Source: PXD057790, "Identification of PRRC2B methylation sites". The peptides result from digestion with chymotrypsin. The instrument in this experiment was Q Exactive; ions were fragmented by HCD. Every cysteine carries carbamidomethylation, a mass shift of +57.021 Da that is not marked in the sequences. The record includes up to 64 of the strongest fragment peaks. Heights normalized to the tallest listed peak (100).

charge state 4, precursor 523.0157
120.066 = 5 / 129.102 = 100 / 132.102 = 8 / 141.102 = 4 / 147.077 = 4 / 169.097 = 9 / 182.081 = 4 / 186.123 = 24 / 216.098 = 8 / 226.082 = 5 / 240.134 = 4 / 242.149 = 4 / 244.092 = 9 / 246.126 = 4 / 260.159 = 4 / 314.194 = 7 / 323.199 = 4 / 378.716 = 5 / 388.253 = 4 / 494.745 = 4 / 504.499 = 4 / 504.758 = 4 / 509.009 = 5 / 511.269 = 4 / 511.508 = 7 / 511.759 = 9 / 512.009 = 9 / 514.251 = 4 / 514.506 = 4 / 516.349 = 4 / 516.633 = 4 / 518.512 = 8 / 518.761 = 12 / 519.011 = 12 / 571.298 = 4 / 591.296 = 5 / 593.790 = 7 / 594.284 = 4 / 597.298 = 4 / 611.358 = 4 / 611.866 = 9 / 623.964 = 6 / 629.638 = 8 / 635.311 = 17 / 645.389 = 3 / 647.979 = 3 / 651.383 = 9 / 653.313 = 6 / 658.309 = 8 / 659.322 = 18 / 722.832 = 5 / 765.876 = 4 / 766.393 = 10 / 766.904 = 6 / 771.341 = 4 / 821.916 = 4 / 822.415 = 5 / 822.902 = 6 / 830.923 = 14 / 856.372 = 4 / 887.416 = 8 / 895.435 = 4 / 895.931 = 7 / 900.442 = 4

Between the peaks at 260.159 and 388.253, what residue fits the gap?
Observed difference: 128.094. Matching residue: lysine (K). Residue mass: 128.095.

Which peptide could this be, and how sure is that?
- GKNEETLREEEEEKKQL - 0.99

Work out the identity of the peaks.
132.102	y1
169.097	b2-NH3
186.123	b2
242.149	y2-H2O
260.159	y2
314.194	y5-H2O++
323.199	y5++
378.716	y6-H2O++
388.253	y3
511.269	y12+++
516.349	y4
518.512	p-H2O++++
518.761	p-NH3++++
519.011	p-NH3++++ iso1
593.790	b10++
597.298	y14+++
635.311	y15+++
645.389	y5
653.313	b16+++
658.309	b11++
722.832	b12++
766.393	y12++
821.916	y13-H2O++
822.415	y13-NH3++
830.923	y13++
895.435	y14++
895.931	y14++ iso1

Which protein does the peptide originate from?
Small ribosomal subunit protein mS25 (MRPS25, P82663), residues 107 to 123.